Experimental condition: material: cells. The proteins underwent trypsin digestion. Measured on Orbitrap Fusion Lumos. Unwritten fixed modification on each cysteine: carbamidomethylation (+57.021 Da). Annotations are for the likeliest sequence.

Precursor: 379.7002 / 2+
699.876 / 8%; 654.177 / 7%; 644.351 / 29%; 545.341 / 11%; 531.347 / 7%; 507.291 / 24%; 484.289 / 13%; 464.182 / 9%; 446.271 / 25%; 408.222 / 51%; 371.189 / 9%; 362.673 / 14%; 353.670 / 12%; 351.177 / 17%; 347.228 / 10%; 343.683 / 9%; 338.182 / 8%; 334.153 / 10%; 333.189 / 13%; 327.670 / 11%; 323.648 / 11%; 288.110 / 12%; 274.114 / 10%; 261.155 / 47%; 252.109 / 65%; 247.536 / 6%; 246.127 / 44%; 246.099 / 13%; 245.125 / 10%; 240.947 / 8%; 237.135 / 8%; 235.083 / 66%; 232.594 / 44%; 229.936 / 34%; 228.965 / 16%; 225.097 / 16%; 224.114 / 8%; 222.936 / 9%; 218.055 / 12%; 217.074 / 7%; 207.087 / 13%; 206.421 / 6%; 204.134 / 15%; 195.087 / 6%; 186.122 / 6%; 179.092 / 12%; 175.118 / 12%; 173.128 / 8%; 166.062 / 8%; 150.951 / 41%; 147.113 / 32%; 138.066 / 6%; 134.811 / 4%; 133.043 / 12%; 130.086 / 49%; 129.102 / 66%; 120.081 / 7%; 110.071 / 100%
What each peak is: 110.071 is imm. H, 120.081 is imm. F, 129.102 is y1-H2O, 130.086 is y1-NH3, 147.113 is y1, 186.122 is y2-H2O, 204.134 is y2, 224.114 is a2, 235.083 is b2-NH3, 237.135 is internal-HV, 252.109 is b2, 261.155 is y3, 334.153 is b3-NH3, 351.177 is b3, 371.189 is parent-NH3 2+, 408.222 is y4, 507.291 is y5, 644.351 is y6
Putative IDs:
1) NHVFGGK | very high, 99%
Molecular formula: C34H51N11O9; Cleavages seen: 6 of 6; Residues whose order the peaks leave open: none